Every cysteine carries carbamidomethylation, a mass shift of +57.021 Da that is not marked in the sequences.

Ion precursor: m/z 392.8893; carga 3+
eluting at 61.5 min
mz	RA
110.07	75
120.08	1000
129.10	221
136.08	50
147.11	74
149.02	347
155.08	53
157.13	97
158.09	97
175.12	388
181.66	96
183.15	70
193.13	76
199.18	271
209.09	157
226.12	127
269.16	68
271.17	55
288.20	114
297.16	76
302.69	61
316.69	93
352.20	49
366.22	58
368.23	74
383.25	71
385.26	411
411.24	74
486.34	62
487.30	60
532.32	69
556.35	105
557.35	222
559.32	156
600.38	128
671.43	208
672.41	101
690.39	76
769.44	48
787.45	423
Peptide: FNKPGTFPLR
Chance of being right: 99%
Close rivals: none in contention
Elemental formula: C56H85N15O13
Share of listed intensity explained: 48%
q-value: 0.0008
Neutral mass: 1175.646 Da
Stretches of unproven order: F1-K3, G5-T6
Peak assignments:
120.08: Imm-F
787.45: y7
385.26: y3
175.12: y1
288.20: y2
158.09: y1-NH3
193.13: y3++
690.39: y6
368.23: y3-NH3
532.32: y4
271.17: y2-NH3
155.08: internal PG
769.44: y7-H2O

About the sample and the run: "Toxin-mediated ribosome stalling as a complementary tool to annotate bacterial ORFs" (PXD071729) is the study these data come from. Organism(s): Mycobacterium tuberculosis H37Rv. Digest: trypsin. The data come from Orbitrap Eclipse.